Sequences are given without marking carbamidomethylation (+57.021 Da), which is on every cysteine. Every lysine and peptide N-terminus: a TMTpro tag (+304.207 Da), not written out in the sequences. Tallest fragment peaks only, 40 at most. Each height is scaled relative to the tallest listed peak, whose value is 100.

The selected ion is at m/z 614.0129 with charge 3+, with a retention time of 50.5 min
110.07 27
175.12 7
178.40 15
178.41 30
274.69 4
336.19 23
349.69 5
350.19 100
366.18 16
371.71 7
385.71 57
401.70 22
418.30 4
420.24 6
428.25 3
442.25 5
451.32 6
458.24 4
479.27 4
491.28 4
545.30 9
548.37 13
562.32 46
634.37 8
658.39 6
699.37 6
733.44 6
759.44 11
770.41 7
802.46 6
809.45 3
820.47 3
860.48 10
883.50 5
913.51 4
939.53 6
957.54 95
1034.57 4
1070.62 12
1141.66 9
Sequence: N(deam)AAHALPTTLGALER, very strong
Formula: C74[13C]7H135N21[15N]2O25
Calculated monoisotopic mass: 1839.0175 Da
Precursor error: -0.3 ppm
Share of listed intensity explained: 71%
Bonds covered: 11 of 14
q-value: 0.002
Protein: Procollagen galactosyltransferase 1 (COLGALT1, Q8NBJ5)
Measured neutral mass: 1839.017 Da
What each peak is: 110.07 = immonium H, 175.12 = y(1), 350.19 = b(4) 2+, 371.71 = y(7)-NH3 2+, 385.71 = b(5) 2+, 420.24 = b(1), 442.25 = b(6) 2+, 479.27 = y(9) 2+, 491.28 = b(2), 545.30 = y(5), 562.32 = b(3), 658.39 = y(6), 699.37 = b(4), 759.44 = y(7), 770.41 = b(5), 860.48 = y(8), 883.50 = b(6), 939.53 = y(9)-H2O, 957.54 = y(9), 1070.62 = y(10), 1141.66 = y(11)

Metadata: Sample from Homo sapiens. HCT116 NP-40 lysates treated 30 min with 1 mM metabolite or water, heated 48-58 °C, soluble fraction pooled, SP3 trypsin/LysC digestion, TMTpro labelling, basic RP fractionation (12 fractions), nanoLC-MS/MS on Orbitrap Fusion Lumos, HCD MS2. Sample details: strain: HCT116; material: cell lysate; extract: soluble fraction after 48-58 °C heat gradient; multiplexed treatments: water control, O-acetyl-ADP-ribose, ADP-ribose, nicotinamide, NAD, AMP (1 mM each). The digesting enzyme was trypsin. The peptide ions were fragmented by HCD; the mass spectrometer was Orbitrap Fusion Lumos.